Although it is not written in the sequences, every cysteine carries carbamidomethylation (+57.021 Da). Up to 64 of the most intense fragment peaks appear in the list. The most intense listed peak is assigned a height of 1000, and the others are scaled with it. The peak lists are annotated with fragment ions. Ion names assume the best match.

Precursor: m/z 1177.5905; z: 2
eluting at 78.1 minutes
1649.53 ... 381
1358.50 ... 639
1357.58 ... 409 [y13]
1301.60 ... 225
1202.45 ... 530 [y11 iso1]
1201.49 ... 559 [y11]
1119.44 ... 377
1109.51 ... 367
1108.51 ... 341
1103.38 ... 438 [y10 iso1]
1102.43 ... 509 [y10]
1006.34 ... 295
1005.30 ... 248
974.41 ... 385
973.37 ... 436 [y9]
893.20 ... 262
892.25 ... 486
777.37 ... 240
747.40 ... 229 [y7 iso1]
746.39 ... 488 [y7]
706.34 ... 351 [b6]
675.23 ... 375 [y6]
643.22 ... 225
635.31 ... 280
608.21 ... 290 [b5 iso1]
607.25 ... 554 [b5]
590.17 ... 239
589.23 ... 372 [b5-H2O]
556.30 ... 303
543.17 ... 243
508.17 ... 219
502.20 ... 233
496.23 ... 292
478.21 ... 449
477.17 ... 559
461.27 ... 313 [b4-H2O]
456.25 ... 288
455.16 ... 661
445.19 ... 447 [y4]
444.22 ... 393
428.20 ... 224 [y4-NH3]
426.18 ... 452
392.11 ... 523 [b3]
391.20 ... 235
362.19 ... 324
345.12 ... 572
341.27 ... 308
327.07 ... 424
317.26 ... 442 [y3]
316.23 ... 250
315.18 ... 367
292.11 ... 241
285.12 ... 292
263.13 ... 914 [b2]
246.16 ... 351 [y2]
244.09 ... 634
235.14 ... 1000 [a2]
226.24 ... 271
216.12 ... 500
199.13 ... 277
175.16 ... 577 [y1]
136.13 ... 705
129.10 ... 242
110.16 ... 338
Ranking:
#1 YVESQVYQGVVENLASE[+14.0157]QAAR (prob. 85%)
#2 another sequence or form (prob. 15%)
PTMs: methylation on E17
Monoisotopic mass: 2353.1550 Da
Error: +4.9 ppm
Explained intensity: 41%
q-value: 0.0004
Precursor neutral mass: 2353.166 Da
Stretches of unproven order: Y1-V2, S4-Q5, Y7-Q8, G9-V10, N13-L14, S16-E17

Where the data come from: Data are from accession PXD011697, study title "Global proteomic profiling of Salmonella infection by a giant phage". Organism: Salmonella phage SPN3US. Recorded for this sample: material: cells; medium: M9CA medium with glucose. Proteolysis was carried out with trypsin. The mass spectrometer used for acquisition was Orbitrap Fusion Lumos. Fragment m/z values are accurate only to about 0.5.